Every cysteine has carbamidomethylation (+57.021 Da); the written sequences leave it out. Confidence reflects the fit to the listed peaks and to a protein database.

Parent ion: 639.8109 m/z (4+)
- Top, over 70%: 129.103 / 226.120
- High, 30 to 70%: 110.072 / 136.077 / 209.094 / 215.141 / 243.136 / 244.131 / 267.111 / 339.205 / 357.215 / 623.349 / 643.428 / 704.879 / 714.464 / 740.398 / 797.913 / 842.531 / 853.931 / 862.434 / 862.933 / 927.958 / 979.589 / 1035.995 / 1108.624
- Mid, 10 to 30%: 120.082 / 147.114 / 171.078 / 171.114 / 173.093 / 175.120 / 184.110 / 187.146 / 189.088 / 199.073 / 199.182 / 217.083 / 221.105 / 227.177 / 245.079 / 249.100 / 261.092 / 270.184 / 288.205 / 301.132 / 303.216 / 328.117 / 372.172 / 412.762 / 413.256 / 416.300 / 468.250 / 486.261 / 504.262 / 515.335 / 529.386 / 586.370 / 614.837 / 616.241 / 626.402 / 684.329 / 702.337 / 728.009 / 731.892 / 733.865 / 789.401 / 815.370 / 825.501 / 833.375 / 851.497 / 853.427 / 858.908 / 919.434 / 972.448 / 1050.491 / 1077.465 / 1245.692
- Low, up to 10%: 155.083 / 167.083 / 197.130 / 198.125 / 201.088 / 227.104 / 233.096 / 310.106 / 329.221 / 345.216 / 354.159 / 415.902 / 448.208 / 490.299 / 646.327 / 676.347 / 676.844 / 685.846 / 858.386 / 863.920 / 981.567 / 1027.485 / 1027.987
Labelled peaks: none made
Likeliest peptide: not identified
Neutral mass: 2555.214 Da

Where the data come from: The specimen is from Homo sapiens. The experiment used HCD for fragmentation.